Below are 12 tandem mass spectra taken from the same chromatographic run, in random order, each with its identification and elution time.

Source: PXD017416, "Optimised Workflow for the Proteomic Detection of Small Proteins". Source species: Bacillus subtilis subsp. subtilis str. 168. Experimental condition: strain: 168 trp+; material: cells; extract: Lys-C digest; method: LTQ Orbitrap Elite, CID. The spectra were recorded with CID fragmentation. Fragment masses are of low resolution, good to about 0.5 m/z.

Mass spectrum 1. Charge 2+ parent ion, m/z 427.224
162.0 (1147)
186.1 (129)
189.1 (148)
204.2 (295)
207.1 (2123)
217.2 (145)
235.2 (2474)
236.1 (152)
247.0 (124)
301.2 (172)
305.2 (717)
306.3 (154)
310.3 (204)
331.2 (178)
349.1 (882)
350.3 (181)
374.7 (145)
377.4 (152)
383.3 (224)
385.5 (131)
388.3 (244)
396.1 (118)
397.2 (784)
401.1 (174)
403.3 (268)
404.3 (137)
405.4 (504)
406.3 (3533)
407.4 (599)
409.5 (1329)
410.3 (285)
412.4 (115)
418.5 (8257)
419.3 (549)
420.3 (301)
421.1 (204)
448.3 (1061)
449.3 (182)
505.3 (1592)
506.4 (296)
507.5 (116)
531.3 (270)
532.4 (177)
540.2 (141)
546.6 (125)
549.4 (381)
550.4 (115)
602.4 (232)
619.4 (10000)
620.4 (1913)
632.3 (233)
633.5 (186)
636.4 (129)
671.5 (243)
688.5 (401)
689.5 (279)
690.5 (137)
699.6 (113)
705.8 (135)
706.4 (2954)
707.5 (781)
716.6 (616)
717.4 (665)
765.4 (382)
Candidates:
1. FSNVTTGK [near certain]
Peak assignments: 204.2 is y2+; 305.2 is y3+; 406.3 is y4+; 505.3 is y5+; 619.4 is y6+; 310.3 is y6++; 706.4 is y7+; 235.2 is b2+; 349.1 is b3+; 448.3 is b4+; 549.4 is b5+; 388.3 is y4-H2O+; 602.4 is y6-NH3+; 688.5 is y7-H2O+; 531.3 is b5-H2O+; 632.3 is b6-H2O+; 207.1 is a2+; 418.5 is p-H2O++; 350.3 is b3+ isotope; 407.4 is y4+ isotope; 449.3 is b4+ isotope; 506.4 is y5+ isotope; 550.4 is b5+ isotope; 620.4 is y6+ isotope
Recorded at 15.9 min

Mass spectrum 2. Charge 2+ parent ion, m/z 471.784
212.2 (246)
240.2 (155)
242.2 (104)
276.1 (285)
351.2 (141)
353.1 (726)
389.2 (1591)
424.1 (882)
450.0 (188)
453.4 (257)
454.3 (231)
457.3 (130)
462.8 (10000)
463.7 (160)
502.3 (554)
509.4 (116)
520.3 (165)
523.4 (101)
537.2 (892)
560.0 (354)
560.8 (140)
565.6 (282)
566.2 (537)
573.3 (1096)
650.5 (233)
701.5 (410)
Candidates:
1. QLQALLEK [near certain]
Peak assignments: 276.1 is y2+; 389.2 is y3+; 502.3 is y4+; 573.3 is y5+; 701.5 is y6+; 242.2 is b2+; 353.1 is b3-NH3+; 424.1 is b4-NH3+; 537.2 is b5-NH3+; 650.5 is b6-NH3+; 462.8 is p-H2O++
Recorded at 52.8 min

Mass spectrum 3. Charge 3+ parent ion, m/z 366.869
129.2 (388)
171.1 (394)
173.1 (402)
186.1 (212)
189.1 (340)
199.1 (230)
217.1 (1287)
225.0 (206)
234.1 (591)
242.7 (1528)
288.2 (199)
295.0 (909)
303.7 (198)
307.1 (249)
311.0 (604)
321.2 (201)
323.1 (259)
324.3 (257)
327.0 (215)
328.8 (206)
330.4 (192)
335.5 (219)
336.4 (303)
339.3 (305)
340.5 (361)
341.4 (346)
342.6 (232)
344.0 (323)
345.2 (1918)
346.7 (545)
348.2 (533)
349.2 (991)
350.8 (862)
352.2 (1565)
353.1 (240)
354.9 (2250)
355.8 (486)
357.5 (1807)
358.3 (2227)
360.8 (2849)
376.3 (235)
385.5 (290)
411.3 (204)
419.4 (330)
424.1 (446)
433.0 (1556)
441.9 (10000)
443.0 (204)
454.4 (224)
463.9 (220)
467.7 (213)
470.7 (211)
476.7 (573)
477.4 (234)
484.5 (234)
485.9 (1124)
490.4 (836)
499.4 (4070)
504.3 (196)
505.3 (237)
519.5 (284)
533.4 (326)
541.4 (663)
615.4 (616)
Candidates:
1. TDLREIHSK [near certain]
Peak assignments: 242.7 is y4++; 441.9 is y7++; 295.0 is y7+++; 499.4 is y8++; 217.1 is b2+; 615.4 is b5+; 490.4 is y8-H2O++; 433.0 is y7-H2O++ or b7++
Recorded at 15.0 min

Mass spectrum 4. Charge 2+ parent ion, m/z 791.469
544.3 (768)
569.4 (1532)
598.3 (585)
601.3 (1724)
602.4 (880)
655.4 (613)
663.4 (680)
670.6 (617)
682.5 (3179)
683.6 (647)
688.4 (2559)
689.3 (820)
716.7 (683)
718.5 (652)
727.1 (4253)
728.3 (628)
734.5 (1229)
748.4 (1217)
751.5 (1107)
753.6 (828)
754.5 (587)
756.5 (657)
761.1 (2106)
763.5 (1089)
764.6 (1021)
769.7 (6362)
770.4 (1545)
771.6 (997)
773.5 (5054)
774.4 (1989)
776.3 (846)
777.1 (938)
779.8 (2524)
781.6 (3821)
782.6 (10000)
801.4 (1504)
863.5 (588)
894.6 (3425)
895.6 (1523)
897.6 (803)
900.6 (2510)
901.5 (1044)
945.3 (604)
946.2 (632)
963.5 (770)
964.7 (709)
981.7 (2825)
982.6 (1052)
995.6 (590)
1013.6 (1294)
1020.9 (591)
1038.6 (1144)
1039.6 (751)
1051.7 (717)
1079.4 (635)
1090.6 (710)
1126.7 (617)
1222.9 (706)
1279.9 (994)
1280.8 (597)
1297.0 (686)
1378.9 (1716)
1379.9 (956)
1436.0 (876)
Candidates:
1. ERGLLIVLSGPSGVGK [near certain]
Peak assignments: 544.3 is y6+; 601.3 is y7+; 688.4 is y8+; 801.4 is y9+; 900.6 is y10+; 1013.6 is y11+; 1126.7 is y12+; 727.1 is y15++; 569.4 is b5+; 682.5 is b6+; 781.6 is b7+; 894.6 is b8+; 981.7 is b9+; 1038.6 is b10+; 1378.9 is b14+; 995.6 is y11-H2O+; 763.5 is b7-H2O+; 963.5 is b9-H2O+; 753.6 is a7+; 1279.9 is b13+ or y14-NH3+; 1436.0 is b15+ or y15-NH3+; 782.6 is p-H2O++; 602.4 is y7+ isotope; 683.6 is b6+ isotope; 689.3 is y8+ isotope; 895.6 is b8+ isotope; 901.5 is y10+ isotope; 982.6 is b9+ isotope; 1039.6 is b10+ isotope; 1379.9 is b14+ isotope
Recorded at 90.1 min

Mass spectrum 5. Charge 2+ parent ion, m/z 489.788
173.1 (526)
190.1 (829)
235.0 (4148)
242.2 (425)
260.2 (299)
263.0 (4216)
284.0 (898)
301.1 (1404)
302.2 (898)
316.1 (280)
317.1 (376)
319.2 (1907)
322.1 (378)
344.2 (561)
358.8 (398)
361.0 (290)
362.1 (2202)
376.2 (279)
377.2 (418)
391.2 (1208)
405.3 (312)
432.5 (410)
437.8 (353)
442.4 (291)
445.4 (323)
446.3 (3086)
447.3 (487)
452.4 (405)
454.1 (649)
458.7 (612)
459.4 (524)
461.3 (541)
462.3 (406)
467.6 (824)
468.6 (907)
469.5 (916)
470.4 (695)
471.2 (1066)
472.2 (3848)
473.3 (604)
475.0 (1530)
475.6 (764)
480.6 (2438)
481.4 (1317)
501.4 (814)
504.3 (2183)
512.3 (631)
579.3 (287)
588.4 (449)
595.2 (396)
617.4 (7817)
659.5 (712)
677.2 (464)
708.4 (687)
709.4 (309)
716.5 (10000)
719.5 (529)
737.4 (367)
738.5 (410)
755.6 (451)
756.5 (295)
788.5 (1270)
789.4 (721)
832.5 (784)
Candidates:
1. DFVILMIK [near certain]
Peak assignments: 260.2 is y2+; 391.2 is y3+; 504.3 is y4+; 617.4 is y5+; 716.5 is y6+; 358.8 is y6++; 263.0 is b2+; 362.1 is b3+; 588.4 is b5+; 719.5 is b6+; 832.5 is b7+; 242.2 is y2-H2O+; 344.2 is b3-H2O+; 235.0 is a2+
Recorded at 124.3 min

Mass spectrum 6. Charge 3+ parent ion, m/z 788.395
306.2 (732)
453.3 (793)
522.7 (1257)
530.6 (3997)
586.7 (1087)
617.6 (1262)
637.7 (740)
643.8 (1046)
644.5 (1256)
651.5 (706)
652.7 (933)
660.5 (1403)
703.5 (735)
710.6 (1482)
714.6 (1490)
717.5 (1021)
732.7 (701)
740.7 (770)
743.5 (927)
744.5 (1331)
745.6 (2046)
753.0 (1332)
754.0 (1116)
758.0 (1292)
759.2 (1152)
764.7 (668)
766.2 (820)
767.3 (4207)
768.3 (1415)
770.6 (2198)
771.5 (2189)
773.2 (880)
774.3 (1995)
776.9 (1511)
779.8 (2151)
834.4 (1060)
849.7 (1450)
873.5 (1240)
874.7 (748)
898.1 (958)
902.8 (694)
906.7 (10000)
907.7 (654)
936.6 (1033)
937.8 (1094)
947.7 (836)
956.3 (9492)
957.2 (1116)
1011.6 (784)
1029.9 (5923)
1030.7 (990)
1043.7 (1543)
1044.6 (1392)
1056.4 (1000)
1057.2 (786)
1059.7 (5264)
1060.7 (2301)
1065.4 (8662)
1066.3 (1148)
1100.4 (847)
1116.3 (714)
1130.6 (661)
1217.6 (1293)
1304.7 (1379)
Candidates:
1. SFAFVNNRPLSAPTEDELIDK [very likely]
Peak assignments: 1059.7 is y9+; 530.6 is y9++; 1130.6 is y10+; 1217.6 is y11+; 714.6 is y13++; 849.7 is y15++; 906.7 is y16++; 956.3 is y17++; 1029.9 is y18++; 1065.4 is y19++; 710.6 is y19+++; 306.2 is b3+; 453.3 is b4+; 936.6 is b8+; 1304.7 is b12+; 652.7 is b12++; 617.6 is b11++ or y5+; 1060.7 is y9+ isotope
Recorded at 96.1 min

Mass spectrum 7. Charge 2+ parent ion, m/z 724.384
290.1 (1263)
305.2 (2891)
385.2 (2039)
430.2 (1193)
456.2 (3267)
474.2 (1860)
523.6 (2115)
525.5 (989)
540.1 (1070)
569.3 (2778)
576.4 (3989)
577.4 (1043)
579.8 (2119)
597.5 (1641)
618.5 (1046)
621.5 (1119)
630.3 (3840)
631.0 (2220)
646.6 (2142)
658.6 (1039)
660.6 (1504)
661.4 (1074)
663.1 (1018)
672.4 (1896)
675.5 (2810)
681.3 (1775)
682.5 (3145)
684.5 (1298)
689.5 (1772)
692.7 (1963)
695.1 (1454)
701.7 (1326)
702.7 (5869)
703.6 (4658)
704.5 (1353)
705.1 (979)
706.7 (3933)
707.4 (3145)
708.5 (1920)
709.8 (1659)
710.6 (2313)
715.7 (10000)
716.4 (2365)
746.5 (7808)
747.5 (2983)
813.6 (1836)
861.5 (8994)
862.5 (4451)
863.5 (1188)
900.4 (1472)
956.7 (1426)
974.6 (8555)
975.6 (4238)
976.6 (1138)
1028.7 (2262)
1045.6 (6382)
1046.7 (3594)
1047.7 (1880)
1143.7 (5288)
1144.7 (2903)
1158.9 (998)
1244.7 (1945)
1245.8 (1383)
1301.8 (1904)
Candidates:
1. GMTLAIDAVRDTGK [near certain]
Peak assignments: 305.2 is y3+; 576.4 is y5+; 675.5 is y6+; 746.5 is y7+; 861.5 is y8+; 974.6 is y9+; 1045.6 is y10+; 523.6 is y10++; 1158.9 is y11+; 630.3 is y12++; 290.1 is b3+; 474.2 is b5+; 1028.7 is b10+; 1143.7 is b11+; 1244.7 is b12+; 1301.8 is b13+; 385.2 is b4-H2O+; 569.3 is b6-H2O+; 684.5 is b7-H2O+; 715.7 is p-H2O++; 577.4 is y5+ isotope; 747.5 is y7+ isotope; 862.5 is y8+ isotope; 975.6 is y9+ isotope; 1046.7 is y10+ isotope; 1144.7 is b11+ isotope; 1245.8 is b12+ isotope
Recorded at 69.0 min

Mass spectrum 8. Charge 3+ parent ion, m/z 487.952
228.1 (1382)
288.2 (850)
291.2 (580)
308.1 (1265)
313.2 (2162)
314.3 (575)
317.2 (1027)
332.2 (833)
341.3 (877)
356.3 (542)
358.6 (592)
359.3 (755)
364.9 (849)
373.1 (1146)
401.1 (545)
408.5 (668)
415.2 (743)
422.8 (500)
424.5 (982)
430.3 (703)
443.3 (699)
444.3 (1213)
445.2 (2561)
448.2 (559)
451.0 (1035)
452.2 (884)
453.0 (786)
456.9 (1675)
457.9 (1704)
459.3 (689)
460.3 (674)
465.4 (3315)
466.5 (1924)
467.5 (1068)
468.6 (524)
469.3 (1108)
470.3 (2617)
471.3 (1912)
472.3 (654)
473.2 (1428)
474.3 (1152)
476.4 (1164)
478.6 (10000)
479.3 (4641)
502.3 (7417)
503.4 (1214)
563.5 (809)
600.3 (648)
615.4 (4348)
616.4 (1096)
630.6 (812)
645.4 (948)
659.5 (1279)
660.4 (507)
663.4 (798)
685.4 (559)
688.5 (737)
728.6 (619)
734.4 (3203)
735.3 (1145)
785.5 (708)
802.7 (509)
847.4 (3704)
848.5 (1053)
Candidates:
1. ERFETAILGLGKK [near certain]
Peak assignments: 332.2 is y3+; 445.2 is y4+; 502.3 is y5+; 615.4 is y6+; 308.1 is y6++; 728.6 is y7+; 364.9 is y7++; 451.0 is y9++; 663.4 is b5+; 734.4 is b6+; 847.4 is b7+; 424.5 is b7++; 503.4 is y5+ isotope; 616.4 is y6+ isotope; 735.3 is b6+ isotope; 848.5 is b7+ isotope
Recorded at 67.9 min

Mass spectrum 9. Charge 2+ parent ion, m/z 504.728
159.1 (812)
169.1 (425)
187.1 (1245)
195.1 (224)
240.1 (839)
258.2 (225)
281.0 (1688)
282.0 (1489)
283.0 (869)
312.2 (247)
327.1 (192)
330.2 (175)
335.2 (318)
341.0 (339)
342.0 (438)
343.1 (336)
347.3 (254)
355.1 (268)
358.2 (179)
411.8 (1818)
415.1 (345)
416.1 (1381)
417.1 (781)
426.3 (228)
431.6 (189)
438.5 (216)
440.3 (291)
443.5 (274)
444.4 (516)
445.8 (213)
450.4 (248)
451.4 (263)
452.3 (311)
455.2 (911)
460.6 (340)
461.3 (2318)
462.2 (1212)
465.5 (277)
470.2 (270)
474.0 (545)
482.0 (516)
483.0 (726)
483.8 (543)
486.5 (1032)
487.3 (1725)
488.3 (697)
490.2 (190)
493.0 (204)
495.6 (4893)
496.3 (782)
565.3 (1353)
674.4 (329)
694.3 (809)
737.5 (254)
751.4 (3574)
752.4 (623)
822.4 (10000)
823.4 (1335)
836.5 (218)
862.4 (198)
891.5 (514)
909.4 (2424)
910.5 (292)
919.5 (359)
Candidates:
1. VSAGEDDTSK [near certain]
Peak assignments: 335.2 is y3+; 565.3 is y5+; 694.3 is y6+; 751.4 is y7+; 822.4 is y8+; 411.8 is y8++; 909.4 is y9+; 455.2 is y9++; 187.1 is b2+; 258.2 is b3+; 444.4 is b5+; 674.4 is b7+; 862.4 is b9+; 891.5 is y9-H2O+; 169.1 is b2-H2O+; 240.1 is b3-H2O+; 426.3 is b5-H2O+; 159.1 is a2+; 495.6 is p-H2O++; 752.4 is y7+ isotope; 823.4 is y8+ isotope; 910.5 is y9+ isotope
Recorded at 10.4 min

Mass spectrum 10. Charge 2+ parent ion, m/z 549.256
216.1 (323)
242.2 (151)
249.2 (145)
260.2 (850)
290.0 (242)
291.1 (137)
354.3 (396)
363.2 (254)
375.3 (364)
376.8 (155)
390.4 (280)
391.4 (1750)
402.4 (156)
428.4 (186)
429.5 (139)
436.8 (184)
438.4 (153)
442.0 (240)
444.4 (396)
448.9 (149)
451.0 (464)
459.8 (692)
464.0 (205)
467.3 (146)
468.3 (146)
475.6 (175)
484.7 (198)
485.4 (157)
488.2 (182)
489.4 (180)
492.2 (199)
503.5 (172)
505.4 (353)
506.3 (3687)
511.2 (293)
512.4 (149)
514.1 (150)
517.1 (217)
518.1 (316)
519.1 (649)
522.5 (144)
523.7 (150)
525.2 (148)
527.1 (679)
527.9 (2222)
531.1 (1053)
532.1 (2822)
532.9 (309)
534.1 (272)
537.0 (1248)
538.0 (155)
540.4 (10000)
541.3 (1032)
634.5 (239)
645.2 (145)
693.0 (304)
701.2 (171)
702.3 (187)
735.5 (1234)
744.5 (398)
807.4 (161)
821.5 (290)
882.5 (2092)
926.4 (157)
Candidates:
1. NTFTEDVSGK [very likely]
Peak assignments: 390.4 is y4+; 505.4 is y5+; 634.5 is y6+; 735.5 is y7+; 882.5 is y8+; 442.0 is y8++; 216.1 is b2+; 363.2 is b3+; 540.4 is p-H2O++
Recorded at 37.2 min

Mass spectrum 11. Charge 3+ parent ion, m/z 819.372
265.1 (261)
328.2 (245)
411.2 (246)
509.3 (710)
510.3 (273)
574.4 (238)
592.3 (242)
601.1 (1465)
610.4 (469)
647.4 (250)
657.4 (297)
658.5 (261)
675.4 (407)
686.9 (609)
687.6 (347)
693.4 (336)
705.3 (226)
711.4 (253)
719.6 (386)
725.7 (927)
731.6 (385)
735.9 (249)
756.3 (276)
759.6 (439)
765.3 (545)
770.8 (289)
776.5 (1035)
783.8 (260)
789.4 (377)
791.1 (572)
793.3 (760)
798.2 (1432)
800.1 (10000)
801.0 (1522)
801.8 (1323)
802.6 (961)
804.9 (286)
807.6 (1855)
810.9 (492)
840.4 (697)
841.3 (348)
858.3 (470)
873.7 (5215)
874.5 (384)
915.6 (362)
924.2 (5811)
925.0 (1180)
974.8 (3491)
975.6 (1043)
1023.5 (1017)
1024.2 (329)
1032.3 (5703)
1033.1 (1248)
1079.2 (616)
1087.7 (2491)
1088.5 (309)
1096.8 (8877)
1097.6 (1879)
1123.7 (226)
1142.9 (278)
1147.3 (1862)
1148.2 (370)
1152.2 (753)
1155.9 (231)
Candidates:
1. YTEDTTFPEGDLRNEQEHFK [near certain]
Peak assignments: 601.1 is y9++; 686.9 is y11++; 800.1 is y13++; 873.7 is y14++; 924.2 is y15++; 974.8 is y16++; 1032.3 is y17++; 1096.8 is y18++; 1147.3 is y19++; 265.1 is b2+; 509.3 is b4+; 711.4 is b6+; 858.3 is b7+; 693.4 is b6-H2O+; 840.4 is b7-H2O+; 1087.7 is y8+ or y18-H2O++; 510.3 is b4+ isotope; 841.3 is b7-H2O+ isotope
Recorded at 68.1 min

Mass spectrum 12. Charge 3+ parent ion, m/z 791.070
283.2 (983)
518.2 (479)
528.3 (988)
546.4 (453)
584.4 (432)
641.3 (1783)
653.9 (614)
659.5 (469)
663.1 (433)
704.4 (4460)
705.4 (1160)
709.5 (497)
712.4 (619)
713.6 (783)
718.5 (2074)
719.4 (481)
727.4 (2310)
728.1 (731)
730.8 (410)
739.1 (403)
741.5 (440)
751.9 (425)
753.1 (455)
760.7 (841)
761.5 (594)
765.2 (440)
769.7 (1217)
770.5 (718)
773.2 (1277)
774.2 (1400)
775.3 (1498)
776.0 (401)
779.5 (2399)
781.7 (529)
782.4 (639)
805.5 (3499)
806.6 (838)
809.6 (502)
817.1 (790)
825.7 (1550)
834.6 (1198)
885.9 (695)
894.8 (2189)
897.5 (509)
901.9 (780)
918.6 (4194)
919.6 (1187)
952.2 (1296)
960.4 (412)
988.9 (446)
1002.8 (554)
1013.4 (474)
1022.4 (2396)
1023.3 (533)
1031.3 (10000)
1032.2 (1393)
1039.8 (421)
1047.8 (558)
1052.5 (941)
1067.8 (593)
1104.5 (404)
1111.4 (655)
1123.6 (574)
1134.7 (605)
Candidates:
1. YFGTDGVRGVANSELTPELAFK [near certain]
Peak assignments: 704.4 is y6+; 805.5 is y7+; 918.6 is y8+; 1134.7 is y10+; 894.8 is y17++; 952.2 is y18++; 1031.3 is y20++; 584.4 is b5+; 641.3 is b6+; 1052.5 is b10+; 1123.6 is b11+; 727.4 is b14++; 834.6 is b16++; 718.5 is b14-H2O++; 825.7 is b16-H2O++; 283.2 is a2+; 712.4 is a7+; 705.4 is y6+ isotope; 806.6 is y7+ isotope; 919.6 is y8+ isotope
Recorded at 106.5 min